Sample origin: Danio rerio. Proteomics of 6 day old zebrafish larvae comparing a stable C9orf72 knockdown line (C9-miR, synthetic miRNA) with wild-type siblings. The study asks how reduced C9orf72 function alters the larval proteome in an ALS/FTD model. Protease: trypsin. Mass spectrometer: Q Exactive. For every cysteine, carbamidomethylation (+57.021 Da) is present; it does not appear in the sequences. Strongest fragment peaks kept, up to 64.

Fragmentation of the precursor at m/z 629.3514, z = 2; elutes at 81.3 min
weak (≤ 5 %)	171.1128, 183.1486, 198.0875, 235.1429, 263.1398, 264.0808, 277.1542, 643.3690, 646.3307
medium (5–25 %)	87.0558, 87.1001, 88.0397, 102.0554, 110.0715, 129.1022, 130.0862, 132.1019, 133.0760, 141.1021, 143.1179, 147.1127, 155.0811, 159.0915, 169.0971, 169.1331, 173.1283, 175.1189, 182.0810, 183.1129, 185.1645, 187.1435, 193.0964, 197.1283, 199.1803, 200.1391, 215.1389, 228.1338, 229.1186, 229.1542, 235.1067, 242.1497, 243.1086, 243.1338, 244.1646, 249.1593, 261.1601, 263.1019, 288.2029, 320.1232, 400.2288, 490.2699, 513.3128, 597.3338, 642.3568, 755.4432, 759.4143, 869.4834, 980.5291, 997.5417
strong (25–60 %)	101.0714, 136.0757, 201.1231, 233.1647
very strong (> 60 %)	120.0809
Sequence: FLQNIEIGPAR (prob. 99%)
Matched intensity: 39% | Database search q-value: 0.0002 | Neutral mass: 1256.688 Da
Marked peaks: 87.0558 -> N immonium, 101.0714 -> Q immonium, 102.0554 -> E immonium, 120.0809 -> F immonium, 175.1189 -> y1, 233.1647 -> a2, 261.1601 -> b2, 400.2288 -> y4, 490.2699 -> y9-18^2+, 513.3128 -> y5, 642.3568 -> y6, 755.4432 -> y7, 869.4834 -> y8, 997.5417 -> y9